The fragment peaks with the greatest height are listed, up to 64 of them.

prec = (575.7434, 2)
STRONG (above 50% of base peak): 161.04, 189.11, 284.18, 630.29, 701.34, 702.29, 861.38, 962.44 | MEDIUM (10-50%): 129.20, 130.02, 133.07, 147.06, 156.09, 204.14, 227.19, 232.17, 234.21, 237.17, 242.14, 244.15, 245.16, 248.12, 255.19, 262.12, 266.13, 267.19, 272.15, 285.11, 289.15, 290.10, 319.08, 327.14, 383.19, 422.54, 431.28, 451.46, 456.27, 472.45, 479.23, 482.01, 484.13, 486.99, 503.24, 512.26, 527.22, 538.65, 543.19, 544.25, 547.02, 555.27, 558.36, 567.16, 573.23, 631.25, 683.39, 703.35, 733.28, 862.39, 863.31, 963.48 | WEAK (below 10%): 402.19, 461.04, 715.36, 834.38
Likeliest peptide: GMTC[+57.0215]ASC[+57.0215]VHK (99%)
Modifications: carbamidomethylation on C4 and carbamidomethylation on C7
Elemental formula: C44H75N15O15S3
Intensity explained: 59%
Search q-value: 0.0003
Protein: Copper-transporting ATPase 1 (ATP7A, Q04656)
Neutral mass: 1149.472 Da
Order not shown by the fragments: G1-M2
Assigned peaks: 147.06 is y1; 161.04 is a2; 189.11 is b2; 262.12 is a3; 266.13 is y2-H2O; 272.15 is b3-H2O; 284.18 is y2; 290.10 is b3; 383.19 is y3; 431.28 is y7^2+; 543.19 is y4; 630.29 is y5; 631.25 is y5 iso1; 701.34 is y6; 702.29 is y6 iso1; 861.38 is y7; 862.39 is y7 iso1; 962.44 is y8; 963.48 is y8 iso1

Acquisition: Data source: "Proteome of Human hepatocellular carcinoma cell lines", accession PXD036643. The sample material stems from Homo sapiens. The sample: run type: fraction series; strain: HCCLM3; material: cultured cells; health: hepatocellular carcinoma; medium: DMEM with 10% fetal bovine serum; extract: whole-cell lysate tryptic peptides, high-pH reversed-phase fractionated; fraction: 2. Proteolytic enzyme: trypsin. Instrument = Q Exactive HF; fragmentation = HCD. Fragments were measured at unit resolution, so match them within 0.5 m/z.